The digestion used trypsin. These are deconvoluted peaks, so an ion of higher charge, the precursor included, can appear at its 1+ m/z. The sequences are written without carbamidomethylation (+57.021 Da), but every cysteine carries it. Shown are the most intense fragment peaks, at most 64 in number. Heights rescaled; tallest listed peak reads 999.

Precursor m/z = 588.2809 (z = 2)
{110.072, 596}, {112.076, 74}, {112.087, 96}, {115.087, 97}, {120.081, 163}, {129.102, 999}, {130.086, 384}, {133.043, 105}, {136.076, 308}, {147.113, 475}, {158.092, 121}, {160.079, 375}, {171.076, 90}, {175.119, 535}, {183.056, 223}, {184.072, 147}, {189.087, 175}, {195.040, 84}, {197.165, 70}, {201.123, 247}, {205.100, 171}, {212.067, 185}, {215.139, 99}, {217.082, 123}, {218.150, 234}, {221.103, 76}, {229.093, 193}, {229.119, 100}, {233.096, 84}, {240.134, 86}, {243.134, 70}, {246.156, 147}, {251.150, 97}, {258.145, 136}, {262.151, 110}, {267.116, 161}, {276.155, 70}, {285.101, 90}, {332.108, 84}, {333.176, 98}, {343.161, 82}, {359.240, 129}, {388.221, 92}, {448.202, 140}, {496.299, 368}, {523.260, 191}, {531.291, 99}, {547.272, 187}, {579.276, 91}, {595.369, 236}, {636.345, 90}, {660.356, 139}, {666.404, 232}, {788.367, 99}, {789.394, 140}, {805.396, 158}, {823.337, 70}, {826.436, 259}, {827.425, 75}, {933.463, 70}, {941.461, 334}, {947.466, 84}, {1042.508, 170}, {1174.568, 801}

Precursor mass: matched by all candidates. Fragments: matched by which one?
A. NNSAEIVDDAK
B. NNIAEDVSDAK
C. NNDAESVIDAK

NNSAEIVDDAK, option A.

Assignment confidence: 99%
Fragment matches: y1-18 = 129.102; y1-17 = 130.086; y1 = 147.113; y2-17 = 201.123; b2-17 = 212.067; y2 = 218.150; b2 = 229.093; y3 = 333.176; y4 = 448.202; y5 = 547.272; p-18^2 = 579.276; y6 = 660.356; y7 = 789.394; y9 = 947.466